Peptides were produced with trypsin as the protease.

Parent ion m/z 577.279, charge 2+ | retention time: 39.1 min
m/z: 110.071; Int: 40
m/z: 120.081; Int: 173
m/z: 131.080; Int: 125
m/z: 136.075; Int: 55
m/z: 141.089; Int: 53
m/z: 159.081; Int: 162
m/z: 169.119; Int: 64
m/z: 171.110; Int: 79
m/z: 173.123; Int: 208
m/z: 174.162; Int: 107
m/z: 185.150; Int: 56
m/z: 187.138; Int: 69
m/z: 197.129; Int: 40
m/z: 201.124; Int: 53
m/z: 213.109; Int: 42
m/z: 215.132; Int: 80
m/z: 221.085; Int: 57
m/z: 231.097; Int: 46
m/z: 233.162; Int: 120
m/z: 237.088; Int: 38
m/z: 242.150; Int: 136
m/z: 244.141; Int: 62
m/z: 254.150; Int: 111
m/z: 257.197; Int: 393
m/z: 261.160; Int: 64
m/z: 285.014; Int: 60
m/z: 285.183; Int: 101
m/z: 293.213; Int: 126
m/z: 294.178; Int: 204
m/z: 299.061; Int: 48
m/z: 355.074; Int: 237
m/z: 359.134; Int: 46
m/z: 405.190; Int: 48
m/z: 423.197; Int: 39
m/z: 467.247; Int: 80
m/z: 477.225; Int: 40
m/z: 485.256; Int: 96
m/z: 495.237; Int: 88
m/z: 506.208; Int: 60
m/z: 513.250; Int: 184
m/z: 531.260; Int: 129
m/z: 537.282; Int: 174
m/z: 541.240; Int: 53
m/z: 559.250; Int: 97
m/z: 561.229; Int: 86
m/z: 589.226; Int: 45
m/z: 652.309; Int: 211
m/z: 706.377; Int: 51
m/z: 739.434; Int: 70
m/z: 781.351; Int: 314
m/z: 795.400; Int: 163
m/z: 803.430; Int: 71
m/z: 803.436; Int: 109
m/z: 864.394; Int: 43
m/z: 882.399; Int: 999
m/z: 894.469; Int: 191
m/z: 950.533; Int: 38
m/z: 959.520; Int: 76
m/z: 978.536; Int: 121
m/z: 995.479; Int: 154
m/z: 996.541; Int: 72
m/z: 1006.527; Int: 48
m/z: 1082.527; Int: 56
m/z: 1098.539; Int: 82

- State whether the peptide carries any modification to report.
  No, there is none to report.

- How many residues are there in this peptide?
  Length: 10 residues.

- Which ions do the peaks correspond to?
  294.178 -> y2 +FK, 537.282 -> y4 +GW, 652.309 -> y5 +D, 781.351 -> y6 +E, 882.399 -> y7 +T, 995.479 -> y8 +I, 864.394 -> y7-H2O, 254.150 -> b3-H2O, 131.080 -> a2, 359.134 -> DGW internal, 120.081 -> immonium F

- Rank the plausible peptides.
  ASITEDGWFK
ID confidence: 0.99
Other possibilities: n/a

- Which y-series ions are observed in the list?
  y2, y4, y5, y6, y7 and y8.

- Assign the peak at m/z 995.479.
  m/z 995.479: y8, the last 8 residues (ITEDGWFK), charge 1+.

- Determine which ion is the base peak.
  The ion at m/z 882.399 is y7, corresponding to the last 7 residues (TEDGWFK), charge 1+.

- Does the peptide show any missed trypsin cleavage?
  Count: 0.